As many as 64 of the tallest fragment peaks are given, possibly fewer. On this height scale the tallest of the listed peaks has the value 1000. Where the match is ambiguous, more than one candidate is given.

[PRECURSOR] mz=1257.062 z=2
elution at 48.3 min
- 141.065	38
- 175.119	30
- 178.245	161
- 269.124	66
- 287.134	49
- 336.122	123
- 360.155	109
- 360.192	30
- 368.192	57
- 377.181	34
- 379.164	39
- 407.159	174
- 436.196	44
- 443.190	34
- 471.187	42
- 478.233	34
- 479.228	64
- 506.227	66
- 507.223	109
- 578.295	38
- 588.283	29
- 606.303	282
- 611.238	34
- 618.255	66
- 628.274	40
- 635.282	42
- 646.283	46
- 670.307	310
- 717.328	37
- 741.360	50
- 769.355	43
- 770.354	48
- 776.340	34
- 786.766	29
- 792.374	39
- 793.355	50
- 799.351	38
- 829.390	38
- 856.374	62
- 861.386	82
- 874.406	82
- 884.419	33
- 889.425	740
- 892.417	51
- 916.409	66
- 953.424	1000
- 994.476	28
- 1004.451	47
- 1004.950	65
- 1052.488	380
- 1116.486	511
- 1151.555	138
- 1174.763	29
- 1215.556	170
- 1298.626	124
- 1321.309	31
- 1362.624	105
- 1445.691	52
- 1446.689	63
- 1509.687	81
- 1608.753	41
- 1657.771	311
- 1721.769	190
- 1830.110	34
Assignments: y1 +R at 175.119; y3 +NM[+15.9949] at 436.196; y5 +PH at 670.307; y6 +E at 799.351; y7 +G at 856.374; y8 +P at 953.424; y9 +Y at 1116.486; y10 +V at 1215.556; y11 +F at 1362.624; y12 +F at 1509.687; y14 +PD at 1721.769; y14 2+ at 861.386; b3 +AC[+47.9847]I at 336.122; b4 +A at 407.159; b5 +V at 506.227; y7-CH4SO at 792.374; y8-CH4SO at 889.425; y9-CH4SO at 1052.488; y10-CH4SO at 1151.555; y11-CH4SO at 1298.626; y12-CH4SO at 1445.691; y14-CH4SO at 1657.771; y14-CH4SO 2+ at 829.390; y15-H2O 2+ at 916.409; b7-H2O at 646.283; a4 at 379.164; a5 at 478.233; internal GTQ-H2O at 269.124; internal GTQ at 287.134; internal PDF at 360.155; internal VYP at 360.192; internal PDFF at 507.223; internal PDFFVY at 769.355; y12-CH4SO isotope at 1446.689
Ranking:
1. AC[+47.9847]IAVGTQPDFFVYPGEPHNM[+15.9949]R: 85%
Formula: C110H161N29O35S2; Backbone bonds with an ion: 14 of 21; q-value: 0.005

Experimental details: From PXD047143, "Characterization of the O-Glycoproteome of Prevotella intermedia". The sample was sourced from Prevotella intermedia ATCC 25611 = DSM 20706. Conditions of this sample: strain: ATCC 25611. For digestion, trypsin was used. Spectrometer: Orbitrap Fusion Lumos.